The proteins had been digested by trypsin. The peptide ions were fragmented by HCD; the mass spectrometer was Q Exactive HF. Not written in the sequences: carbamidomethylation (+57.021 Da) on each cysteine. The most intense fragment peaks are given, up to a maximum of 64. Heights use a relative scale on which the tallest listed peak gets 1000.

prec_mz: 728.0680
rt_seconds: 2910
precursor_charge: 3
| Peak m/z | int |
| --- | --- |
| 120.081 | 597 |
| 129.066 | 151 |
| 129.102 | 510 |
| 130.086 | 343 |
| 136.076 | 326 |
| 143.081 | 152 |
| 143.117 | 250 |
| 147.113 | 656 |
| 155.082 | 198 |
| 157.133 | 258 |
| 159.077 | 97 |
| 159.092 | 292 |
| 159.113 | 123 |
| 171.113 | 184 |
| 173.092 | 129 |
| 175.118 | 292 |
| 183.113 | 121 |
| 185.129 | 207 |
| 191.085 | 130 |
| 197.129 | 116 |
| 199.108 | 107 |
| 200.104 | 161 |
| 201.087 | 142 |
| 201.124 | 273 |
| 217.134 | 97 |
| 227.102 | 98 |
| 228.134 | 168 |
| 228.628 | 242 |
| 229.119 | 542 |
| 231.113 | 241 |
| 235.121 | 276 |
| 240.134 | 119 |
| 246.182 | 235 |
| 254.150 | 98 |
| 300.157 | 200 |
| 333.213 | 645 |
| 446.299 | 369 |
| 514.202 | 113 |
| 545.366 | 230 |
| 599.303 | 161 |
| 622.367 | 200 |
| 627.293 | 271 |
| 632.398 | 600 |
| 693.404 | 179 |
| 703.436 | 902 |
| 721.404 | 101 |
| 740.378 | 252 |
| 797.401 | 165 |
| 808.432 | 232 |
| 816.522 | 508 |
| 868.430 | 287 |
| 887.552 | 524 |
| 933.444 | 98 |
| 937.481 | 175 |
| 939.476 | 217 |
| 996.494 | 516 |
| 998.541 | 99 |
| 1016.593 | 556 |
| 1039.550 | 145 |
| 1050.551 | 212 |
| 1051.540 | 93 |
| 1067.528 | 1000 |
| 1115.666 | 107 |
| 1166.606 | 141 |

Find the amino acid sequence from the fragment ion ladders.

With m/z 728.0680 and charge 3+, the precursor has a neutral mass of 2181.182 Da.

y series, read from the C-terminus, beginning at water plus a proton (19.018):
y1 147.113: +128.095 = K
y2 246.182: +99.069 = V
y3 333.213: +87.031 = S
y4 446.299: +113.086 = L/I
y5 545.366: +99.067 = V
y6 632.398: +87.032 = S
y7 703.436: +71.038 = A
y8 816.522: +113.086 = L/I
y9 887.552: +71.030 = A
y10 1016.593: +129.041 = E
y11 1115.666: +99.073 = V
How far from the last y ion to MH+? 1066.52 = a gap of unknown composition

b series, N-terminal residue first, counted from a proton (1.007):
b(n) 514.202: +513.195 = a gap of unknown composition
b(n) 627.293: +113.091 = L/I
b(n) 740.378: +113.085 = L/I
b(n) 797.401: +57.023 = G
b(n) 868.430: +71.029 = A
b(n) 939.476: +71.046 = A
b(n) 996.494: +57.018 = G
b(n) 1067.528: +71.034 = A
b(n) 1166.606: +99.078 = V

These steps get as far as <gap 513.195>LLGAAGAVEALASVLSVK, leaving the gaps open. Leu and Ile weigh the same, so both are written L.

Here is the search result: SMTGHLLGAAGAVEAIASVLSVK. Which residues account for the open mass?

The gap of 513.195 is SMTGH, calculated 513.201.
Its calculated mass is 2181.183 Da, and the precursor gives 2181.182.

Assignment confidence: almost certain, 99%
Identified fragments: {"GA internal": 129.066, "y1-H2O+": 129.102, "y1-NH3+": 130.086, "AA internal": 143.081, "LG-CO internal": 143.117, "y1+": 147.113, "AI-CO internal": 157.133, "TG internal": 159.077, "LG internal": 171.113, "EA-CO internal": 173.092, "LS-H2O internal": 183.113, "AI internal": 185.129, "a2+": 191.085, "GAA internal": 200.104, "EA internal": 201.087, "LS internal": 201.124, "GAV internal": 228.134, "VE internal": 229.119, "y2+": 246.182, "AVE internal": 300.157, "y3+": 333.213, "y4+": 446.299, "b5+": 514.202, "y5+": 545.366, "y13++": 622.367, "b6+": 627.293, "y6+": 632.398, "y15++": 693.404, "y7+": 703.436, "b7+": 740.378, "b8+": 797.401, "y8+": 816.522, "b9+": 868.430, "y9+": 887.552, "b10+": 939.476, "b11+": 996.494, "y10+": 1016.593, "b12+": 1067.528, "y11+": 1115.666, "b13+": 1166.606}